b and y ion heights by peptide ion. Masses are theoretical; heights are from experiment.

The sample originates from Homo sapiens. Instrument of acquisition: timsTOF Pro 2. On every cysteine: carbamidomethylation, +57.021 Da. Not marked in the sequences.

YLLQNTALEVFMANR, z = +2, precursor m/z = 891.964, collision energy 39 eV
```text
277.155 / 557 b(2)
289.162 / 986 y(2)
360.199 / 757 y(3)
390.239 / 1000 b(3)
491.239 / 600 y(4)
518.297 / 700 b(4)
632.340 / 529 b(5)
638.308 / 543 y(5)
733.388 / 929 b(6)
737.376 / 600 y(6)
804.425 / 957 b(7)
866.419 / 743 y(7)
979.503 / 443 y(8)
1046.552 / 514 b(9)
1050.540 / 671 y(9)
1151.588 / 729 y(10)
1265.631 / 543 y(11)
1393.689 / 443 y(12)
```

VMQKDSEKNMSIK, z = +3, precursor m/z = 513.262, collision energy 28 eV
```text
590.306 / 553 y(10)++
602.297 / 989 b(5)
654.335 / 521 y(11)++
689.329 / 691 b(6)
719.855 / 1000 y(12)++
849.450 / 585 y(7)
946.466 / 117 b(8)
1179.604 / 255 y(10)
```

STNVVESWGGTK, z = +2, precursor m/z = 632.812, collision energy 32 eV
```text
303.130 / 597 b(3)
362.203 / 947 y(4)
402.198 / 518 b(4)
501.267 / 562 b(5)
548.283 / 377 y(5)
635.315 / 605 y(6)
764.357 / 807 y(7)
863.426 / 649 y(8)
903.421 / 333 b(8)
962.494 / 1000 y(9)
1076.537 / 404 y(10)
```

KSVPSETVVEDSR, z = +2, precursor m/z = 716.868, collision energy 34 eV
```text
262.151 / 1000 y(2)
315.203 / 530 b(3)
499.287 / 750 b(5)
605.289 / 280 y(5)
805.405 / 610 y(7)
828.446 / 330 b(8)
927.515 / 420 b(9)
934.448 / 110 y(8)
1021.480 / 490 y(9)
1056.557 / 230 b(10)
1118.532 / 390 y(10)
1171.584 / 560 b(11)
1217.601 / 260 y(11)
1304.633 / 370 y(12)
```

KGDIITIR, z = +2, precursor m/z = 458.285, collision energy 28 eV
```text
301.151 / 17 b(3)
389.251 / 281 y(3)
414.235 / 99 b(4)
502.335 / 374 y(4)
527.319 / 89 b(5)
615.419 / 456 y(5)
628.366 / 119 b(6)
730.446 / 415 y(6)
741.451 / 147 b(7)
787.467 / 1000 y(7)
```

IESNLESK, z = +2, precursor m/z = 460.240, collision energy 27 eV
```text
234.145 / 32 y(2)
243.134 / 31 b(2)
330.166 / 43 b(3)
363.187 / 113 y(3)
444.209 / 85 b(4)
476.271 / 78 y(4)
557.293 / 21 b(5)
590.314 / 127 y(5)
677.346 / 925 y(6)
686.336 / 31 b(6)
773.368 / 24 b(7)
806.389 / 1000 y(7)
```

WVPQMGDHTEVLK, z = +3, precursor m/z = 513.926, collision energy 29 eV
```text
260.197 / 401 y(2)
286.155 / 137 b(2)
359.265 / 198 y(3)
421.224 / 212 y(7)++
449.735 / 172 y(8)++
488.308 / 70 y(4)
515.255 / 84 y(9)++
579.285 / 276 y(10)++
589.356 / 186 y(5)
627.811 / 1000 y(11)++
677.345 / 256 y(12)++
726.414 / 29 y(6)
841.441 / 142 y(7)
898.463 / 221 y(8)
1029.503 / 206 y(9)
1157.562 / 238 y(10)
```

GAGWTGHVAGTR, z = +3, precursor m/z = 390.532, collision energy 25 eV
```text
276.167 / 216 y(2)
320.680 / 449 y(6)++
333.188 / 411 y(3)
349.191 / 249 y(7)++
399.714 / 416 y(8)++
404.225 / 1000 y(4)
492.754 / 286 y(9)++
503.294 / 660 y(5)
521.265 / 762 y(10)++
640.353 / 313 y(6)
697.374 / 346 y(7)
798.422 / 875 y(8)
```